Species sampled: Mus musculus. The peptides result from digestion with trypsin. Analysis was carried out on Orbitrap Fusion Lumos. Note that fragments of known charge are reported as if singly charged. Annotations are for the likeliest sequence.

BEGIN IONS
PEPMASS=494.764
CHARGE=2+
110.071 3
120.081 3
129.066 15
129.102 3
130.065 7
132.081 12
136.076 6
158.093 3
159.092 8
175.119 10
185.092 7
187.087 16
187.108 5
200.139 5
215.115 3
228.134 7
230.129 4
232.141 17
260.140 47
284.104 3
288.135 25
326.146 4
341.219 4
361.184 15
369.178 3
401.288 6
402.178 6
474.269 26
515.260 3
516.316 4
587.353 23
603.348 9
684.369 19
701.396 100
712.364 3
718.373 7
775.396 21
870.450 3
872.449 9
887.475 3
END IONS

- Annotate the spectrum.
  175.119: y1, 232.141: y2, 361.184: y3, 474.269: y4, 587.353: y5, 701.396: y6, 887.475: y7, 288.135: b2, 402.178: b3, 515.260: b4, 158.093: y1-NH3, 215.115: y2-NH3, 684.369: y6-NH3, 870.450: y7-NH3, 260.140: a2, 200.139: NL-CO internal, 228.134: NL internal, 341.219: NLI internal, 159.092: imm(W)

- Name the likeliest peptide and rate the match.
    TWNLIEGR, probability 0.99

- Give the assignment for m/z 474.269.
  At m/z 474.269: y4, corresponding to the last 4 residues (IEGR), charge 1+.